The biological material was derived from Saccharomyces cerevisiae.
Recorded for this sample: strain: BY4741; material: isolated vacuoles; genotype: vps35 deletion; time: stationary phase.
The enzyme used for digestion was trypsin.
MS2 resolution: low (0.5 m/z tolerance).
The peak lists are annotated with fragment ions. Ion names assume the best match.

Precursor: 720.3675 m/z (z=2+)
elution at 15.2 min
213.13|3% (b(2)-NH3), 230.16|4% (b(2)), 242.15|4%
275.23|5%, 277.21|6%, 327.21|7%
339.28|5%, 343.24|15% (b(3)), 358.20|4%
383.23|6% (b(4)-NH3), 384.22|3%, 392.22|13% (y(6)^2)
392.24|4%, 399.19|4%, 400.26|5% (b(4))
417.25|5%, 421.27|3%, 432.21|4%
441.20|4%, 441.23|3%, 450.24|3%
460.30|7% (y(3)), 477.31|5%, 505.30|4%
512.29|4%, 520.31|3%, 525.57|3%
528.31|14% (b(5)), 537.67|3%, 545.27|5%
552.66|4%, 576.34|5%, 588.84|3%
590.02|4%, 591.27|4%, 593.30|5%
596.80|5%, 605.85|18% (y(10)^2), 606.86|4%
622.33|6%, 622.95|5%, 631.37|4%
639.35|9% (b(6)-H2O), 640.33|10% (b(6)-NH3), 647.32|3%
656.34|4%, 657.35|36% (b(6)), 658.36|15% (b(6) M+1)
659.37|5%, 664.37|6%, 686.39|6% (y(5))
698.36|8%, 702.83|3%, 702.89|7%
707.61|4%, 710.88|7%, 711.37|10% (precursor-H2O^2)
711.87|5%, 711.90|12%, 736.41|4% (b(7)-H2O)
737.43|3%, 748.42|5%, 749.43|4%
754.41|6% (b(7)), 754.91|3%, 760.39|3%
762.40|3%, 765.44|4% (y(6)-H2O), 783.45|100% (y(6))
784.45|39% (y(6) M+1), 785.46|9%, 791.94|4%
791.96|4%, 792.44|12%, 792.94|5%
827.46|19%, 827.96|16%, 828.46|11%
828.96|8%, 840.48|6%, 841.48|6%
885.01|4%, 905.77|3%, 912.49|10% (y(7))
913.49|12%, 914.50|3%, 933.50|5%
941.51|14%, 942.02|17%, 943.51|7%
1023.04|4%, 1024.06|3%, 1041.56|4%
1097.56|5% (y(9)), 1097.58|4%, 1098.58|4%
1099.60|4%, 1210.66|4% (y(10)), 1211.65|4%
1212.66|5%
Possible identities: {"TQLGQEPPEWVR": 0.99}
Calculated mass: 1438.7205 Da | Backbone bonds with an ion: 7 of 11 | Measured neutral mass: 1438.720 Da | Specificity: one end was not made by the enzyme | Order not fixed by the main ion series: T1-Q2, P8-E9, W10-R12